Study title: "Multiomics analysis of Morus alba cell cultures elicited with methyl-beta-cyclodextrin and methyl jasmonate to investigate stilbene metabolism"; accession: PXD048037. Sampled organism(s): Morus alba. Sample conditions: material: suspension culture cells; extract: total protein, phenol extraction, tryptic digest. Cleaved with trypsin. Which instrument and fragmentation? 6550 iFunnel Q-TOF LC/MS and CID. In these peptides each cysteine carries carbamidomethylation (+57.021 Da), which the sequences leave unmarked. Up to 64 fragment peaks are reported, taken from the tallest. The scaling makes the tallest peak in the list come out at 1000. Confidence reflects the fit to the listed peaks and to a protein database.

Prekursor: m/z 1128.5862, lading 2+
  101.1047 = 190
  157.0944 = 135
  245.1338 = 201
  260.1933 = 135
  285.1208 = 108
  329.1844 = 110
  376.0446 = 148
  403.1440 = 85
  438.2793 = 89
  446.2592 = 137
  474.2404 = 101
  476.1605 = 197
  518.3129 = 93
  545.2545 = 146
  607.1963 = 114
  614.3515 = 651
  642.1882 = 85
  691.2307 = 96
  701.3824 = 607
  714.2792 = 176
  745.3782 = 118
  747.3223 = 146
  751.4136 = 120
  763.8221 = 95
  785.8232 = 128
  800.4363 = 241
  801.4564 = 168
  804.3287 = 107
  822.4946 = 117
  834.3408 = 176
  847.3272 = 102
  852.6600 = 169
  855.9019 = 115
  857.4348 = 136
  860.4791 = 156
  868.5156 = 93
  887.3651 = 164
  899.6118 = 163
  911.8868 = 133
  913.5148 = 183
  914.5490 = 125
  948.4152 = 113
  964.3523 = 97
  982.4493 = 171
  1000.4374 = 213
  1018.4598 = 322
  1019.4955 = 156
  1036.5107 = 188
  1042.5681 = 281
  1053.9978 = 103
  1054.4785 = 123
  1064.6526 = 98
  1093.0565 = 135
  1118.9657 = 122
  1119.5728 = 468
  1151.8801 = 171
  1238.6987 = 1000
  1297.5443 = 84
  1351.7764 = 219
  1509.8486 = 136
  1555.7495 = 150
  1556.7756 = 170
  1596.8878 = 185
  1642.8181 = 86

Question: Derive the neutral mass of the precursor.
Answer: 2255.158 Da, from (m/z − 1.00728) × 2.

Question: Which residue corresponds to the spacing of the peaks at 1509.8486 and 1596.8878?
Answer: That is a gap of 87.0392, so it matches serine (S) (residue mass 87.0320).

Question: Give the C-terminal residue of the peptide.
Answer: The residue is lysine (K).

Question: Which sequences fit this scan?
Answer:
1. ALGSSEDSGTLPVELVSPAGELK (99%)

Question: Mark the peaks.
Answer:
260.1933  y2+
329.1844  b4+
446.2592  y4+
545.2545  b6+
614.3515  y6+
701.3824  y7+
747.3223  b8+
800.4363  y8+
804.3287  b9+
887.3651  b10-H2O+
1018.4598  b11+
1036.5107  y21++
1042.5681  y10+
1093.0565  y22++
1119.5728  precursor-H2O++
1238.6987  y12+
1351.7764  y13+
1509.8486  y15+
1596.8878  y16+
1642.8181  b17+

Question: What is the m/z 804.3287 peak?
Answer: m/z 804.3287 is labelled b9+, which refers to the first 9 residues (ALGSSEDSG), charge 1+.